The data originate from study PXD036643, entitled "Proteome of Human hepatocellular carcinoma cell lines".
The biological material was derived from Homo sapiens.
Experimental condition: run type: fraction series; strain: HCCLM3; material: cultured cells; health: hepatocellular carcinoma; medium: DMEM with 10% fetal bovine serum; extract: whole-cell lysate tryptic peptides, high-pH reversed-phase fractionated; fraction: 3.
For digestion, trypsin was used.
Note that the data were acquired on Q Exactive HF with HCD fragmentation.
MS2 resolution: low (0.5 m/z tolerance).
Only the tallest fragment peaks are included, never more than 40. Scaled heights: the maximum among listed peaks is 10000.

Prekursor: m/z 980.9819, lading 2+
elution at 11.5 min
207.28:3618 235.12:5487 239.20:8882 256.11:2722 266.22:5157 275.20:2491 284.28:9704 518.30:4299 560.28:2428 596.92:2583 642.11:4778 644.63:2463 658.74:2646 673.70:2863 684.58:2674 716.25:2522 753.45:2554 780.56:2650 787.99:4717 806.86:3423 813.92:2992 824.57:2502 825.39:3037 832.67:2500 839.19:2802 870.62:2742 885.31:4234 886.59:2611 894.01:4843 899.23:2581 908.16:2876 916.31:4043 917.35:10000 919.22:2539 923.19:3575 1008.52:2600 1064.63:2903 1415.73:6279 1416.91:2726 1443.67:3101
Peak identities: b2-NH3 (239.20); b2 (256.11); y2-H2O (266.22); y2 (284.28); y4 (518.30); b6 (642.11); y6-NH3 (716.25); b17(2+) (908.16); b14 (1443.67)
Proposed sequence: VRPSSDLNNSTGQSPHHK
Probability correct: 90%
PTMs: none; Chemical formula: C80H129N29O29; Theoretical neutral mass: 1959.9511 Da; Share of listed intensity explained: 29%; Backbone bonds with an ion: 5 of 17; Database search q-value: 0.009; Protein's organism: Homo sapiens; Residues whose order the peaks leave open: V1-R2, P3-D6, L7-S14, P15-H16